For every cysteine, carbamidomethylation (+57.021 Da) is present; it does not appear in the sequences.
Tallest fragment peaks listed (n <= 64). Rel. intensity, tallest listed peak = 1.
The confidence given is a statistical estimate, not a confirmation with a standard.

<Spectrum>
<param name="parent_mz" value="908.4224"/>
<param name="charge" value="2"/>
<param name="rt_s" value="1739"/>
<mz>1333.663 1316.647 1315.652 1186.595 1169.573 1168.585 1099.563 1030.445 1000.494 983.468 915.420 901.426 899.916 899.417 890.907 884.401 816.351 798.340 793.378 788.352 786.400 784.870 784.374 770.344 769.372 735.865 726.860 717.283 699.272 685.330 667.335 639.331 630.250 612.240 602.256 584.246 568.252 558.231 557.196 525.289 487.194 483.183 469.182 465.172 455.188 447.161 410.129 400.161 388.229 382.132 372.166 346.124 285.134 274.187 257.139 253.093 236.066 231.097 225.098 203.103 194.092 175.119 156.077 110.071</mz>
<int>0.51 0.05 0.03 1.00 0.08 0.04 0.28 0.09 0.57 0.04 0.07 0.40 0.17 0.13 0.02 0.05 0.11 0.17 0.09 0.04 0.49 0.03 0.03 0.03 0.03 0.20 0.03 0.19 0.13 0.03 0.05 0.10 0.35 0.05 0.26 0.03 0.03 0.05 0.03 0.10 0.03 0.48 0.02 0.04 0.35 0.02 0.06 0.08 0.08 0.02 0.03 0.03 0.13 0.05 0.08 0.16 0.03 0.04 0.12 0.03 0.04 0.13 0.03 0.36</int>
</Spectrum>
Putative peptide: TEDHFSVVDFNHNVR (confidence 0.99)
Modified residues: none | Chemical formula: C79H114N24O26 | Error: -1.9 ppm | Explained intensity: 95% | Bonds covered: 13 of 14 | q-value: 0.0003 | Measured neutral mass: 1814.830 Da
Labelled peaks: {"H immonium": 110.071, "y1+": 175.119, "a2+": 203.103, "int DH-CO": 225.098, "b2+": 231.097, "int DH": 253.093, "int HF-CO": 257.139, "y2+": 274.187, "int HF": 285.134, "b3+": 346.124, "int HFS": 372.166, "int EDH": 382.132, "y3+": 388.229, "int DHF": 400.161, "a4+": 455.188, "b4-H2O+": 465.172, "b4+": 483.183, "int DHFS": 487.194, "y4+": 525.289, "a5+": 602.256, "b5-H2O+": 612.240, "b5+": 630.250, "y5+": 639.331, "y11++": 667.335, "b6-H2O+": 699.272, "b6+": 717.283, "y12-H2O++": 726.860, "y12++": 735.865, "y6-NH3+": 769.372, "y13-H2O++": 784.374, "y13-NH3++": 784.870, "y6+": 786.400, "a7+": 788.352, "y13++": 793.378, "b7-H2O+": 798.340, "b7+": 816.351, "y7-NH3+": 884.401, "precursor-H2O++": 899.417, "precursor-NH3++": 899.916, "y7+": 901.426, "b8+": 915.420, "y8-NH3+": 983.468, "y8+": 1000.494, "b9+": 1030.445, "y9+": 1099.563, "y10-H2O+": 1168.585, "y10-NH3+": 1169.573, "y10+": 1186.595, "y11-H2O+": 1315.652, "y11-NH3+": 1316.647, "y11+": 1333.663}

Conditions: Proteins were digested with trypsin. Instrument | Q Exactive HF-X.